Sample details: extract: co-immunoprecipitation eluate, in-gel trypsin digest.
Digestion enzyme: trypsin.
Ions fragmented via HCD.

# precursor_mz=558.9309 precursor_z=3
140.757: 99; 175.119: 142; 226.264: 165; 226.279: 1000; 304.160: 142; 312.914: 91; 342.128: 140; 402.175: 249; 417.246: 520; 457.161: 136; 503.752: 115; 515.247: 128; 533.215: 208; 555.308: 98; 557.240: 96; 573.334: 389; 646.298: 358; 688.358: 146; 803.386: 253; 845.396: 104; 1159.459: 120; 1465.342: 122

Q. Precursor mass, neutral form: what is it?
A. First m/z − 1.00728, then × 3: 1673.771 Da.

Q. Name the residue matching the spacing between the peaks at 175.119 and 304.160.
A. Delta = 129.041; match: glutamate (E) (residue mass 129.043).

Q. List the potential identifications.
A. TYHMLPEDDGVLER (99%)

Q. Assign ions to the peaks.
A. {"y1+": 175.12, "y2+": 304.16, "int PED": 342.13, "b3+": 402.18, "y3+": 417.25, "y9++": 515.25, "b4+": 533.22, "y5+": 573.33, "b5+": 646.30, "y6+": 688.36, "y7+": 803.39, "b10+": 1159.46}

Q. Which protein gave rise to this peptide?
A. Uncharacterized protein (CHLRE_09g416350v5, A8J513, Chlamydomonas reinhardtii), residues 169 to 182.

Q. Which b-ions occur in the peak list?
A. b3, b4, b5 and b10.